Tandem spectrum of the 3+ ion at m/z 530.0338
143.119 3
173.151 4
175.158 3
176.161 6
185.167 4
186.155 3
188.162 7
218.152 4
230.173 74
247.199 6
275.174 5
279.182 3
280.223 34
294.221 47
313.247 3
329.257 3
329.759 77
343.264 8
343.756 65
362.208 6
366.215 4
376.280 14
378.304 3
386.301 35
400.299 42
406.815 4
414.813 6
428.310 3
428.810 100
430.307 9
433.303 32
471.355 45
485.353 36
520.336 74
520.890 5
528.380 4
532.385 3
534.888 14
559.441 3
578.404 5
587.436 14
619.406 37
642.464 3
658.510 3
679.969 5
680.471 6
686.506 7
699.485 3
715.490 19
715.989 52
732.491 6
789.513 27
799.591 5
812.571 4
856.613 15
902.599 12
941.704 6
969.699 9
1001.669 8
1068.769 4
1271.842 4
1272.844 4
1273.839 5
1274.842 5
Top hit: (tmt)-K(tmt)VIGIVSGK(tmt)
Match confidence: secure
Mods: a TMT 6/10/11-plex tag on the N-terminus, a TMT 6/10/11-plex tag on K1 and a TMT 6/10/11-plex tag on K9 | Theoretical neutral mass: 1587.0692 Da | Intensity explained: 62% | Cleavages seen: 8 of 8 | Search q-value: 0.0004 | Protein match: Iron-sulfur cluster carrier protein (Dhaf_1985, B8FRB0) | Organism: Desulfitobacterium hafniense | Observed mass: 1587.080 Da | Order not fixed by the main ion series: none
Interpreted peaks: 376.280 = y1 | 433.303 = y2 | 520.336 = y3 | 619.406 = y4 | 732.491 = y5 | 789.513 = y6 | 902.599 = y7 | 1001.669 = y8 | 587.436 = b1 | 294.221 = b1^2+ | 686.506 = b2 | 343.756 = b2^2+ | 799.591 = b3 | 400.299 = b3^2+ | 856.613 = b4 | 428.810 = b4^2+ | 969.699 = b5 | 485.353 = b5^2+ | 1068.769 = b6 | 534.888 = b6^2+ | 578.404 = b7^2+ | 559.441 = a1 | 658.510 = a2 | 941.704 = a5 | 230.173 = cleaved tag

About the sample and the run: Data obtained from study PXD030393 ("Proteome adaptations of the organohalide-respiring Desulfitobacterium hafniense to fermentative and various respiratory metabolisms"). The sample comes from Desulfitobacterium hafniense DCB-2. Conditions of this sample: strain: DCB-2; material: cells; extract: OFF-Gel peptide fraction; fraction: 12. The protein sample was treated with trypsin for digestion. Mass spectrometer: Orbitrap Fusion Lumos. Fragmentation method: HCD.